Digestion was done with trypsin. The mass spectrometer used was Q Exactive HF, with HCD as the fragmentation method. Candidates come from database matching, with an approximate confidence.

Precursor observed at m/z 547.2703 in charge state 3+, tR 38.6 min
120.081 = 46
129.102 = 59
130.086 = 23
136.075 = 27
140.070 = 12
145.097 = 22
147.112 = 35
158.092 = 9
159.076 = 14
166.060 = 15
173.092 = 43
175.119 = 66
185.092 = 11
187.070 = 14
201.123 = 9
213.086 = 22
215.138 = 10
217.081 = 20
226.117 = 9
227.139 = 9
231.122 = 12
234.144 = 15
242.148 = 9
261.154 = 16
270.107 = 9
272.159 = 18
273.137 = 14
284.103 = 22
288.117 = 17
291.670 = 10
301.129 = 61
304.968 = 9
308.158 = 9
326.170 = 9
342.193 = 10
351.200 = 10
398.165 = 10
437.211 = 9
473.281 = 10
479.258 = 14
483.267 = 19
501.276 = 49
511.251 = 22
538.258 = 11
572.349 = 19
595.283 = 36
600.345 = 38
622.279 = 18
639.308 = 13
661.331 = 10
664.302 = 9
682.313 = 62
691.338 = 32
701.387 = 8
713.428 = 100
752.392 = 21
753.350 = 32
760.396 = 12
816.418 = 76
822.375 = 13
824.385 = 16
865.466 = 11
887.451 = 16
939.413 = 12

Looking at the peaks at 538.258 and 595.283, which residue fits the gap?
Difference 57.025, in line with glycine (G) (residue mass 57.021).

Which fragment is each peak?
175.119 = y_1 +R, 437.211 = y_3 +FD, 538.258 = y_4 +T, 595.283 = y_5 +G, 682.313 = y_6 +S, 753.350 = y_7 +A, 824.385 = y_8 +A, 939.413 = y_9 +D, 664.302 = y_13(2+), 501.276 = b_5, 600.345 = b_6 +V, 701.387 = b_7 +T, 351.200 = b_7(2+), 816.418 = b_8 +D, 887.451 = b_9 +A, 158.092 = y_1-NH3, 483.267 = b_5-H2O, 291.670 = b_6-H2O(2+), 342.193 = b_7-H2O(2+), 473.281 = a_5, 572.349 = a_6, 270.107 = int(TDA-H2O), 288.117 = int(TDA), 120.081 = imm. F

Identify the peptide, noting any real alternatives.
RGVSTVTDAASGTFDR
Probability: 0.99